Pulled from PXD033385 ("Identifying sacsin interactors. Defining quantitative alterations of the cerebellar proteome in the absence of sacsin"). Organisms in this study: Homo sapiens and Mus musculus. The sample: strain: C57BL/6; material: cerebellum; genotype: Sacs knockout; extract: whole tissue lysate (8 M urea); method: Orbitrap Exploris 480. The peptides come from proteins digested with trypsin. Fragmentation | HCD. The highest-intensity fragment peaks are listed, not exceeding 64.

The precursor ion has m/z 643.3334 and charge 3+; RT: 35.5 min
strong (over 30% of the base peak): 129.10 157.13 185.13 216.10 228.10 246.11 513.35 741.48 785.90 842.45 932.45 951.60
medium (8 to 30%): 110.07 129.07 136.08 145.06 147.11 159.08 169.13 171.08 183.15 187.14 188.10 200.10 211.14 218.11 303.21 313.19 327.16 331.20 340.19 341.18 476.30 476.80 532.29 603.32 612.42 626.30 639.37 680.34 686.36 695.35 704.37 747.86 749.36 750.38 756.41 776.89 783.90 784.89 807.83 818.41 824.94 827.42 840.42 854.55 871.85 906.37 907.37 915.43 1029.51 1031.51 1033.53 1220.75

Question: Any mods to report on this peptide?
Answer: Yes. To be listed: oxidation on M6.

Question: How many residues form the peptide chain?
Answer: 18 residues long.

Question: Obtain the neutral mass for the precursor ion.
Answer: 1926.978 Da, calculated as (m/z − 1.00728) × 3.

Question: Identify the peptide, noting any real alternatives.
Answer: NTNSSM(ox)GPATPLEVPLRK [high]

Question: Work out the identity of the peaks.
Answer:
147.11 y1
303.21 y2
513.35 y4
612.42 y5
854.55 y7
951.60 y8
476.30 y8²⁺
1220.75 y11
639.37 y12²⁺
756.41 y14²⁺
216.10 b2
129.10 y1-H2O
188.10 a2
327.16 int(GPAT)
340.19 int(PLE)

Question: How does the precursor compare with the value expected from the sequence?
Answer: Calc. m/z 643.3350, error -2.6 ppm.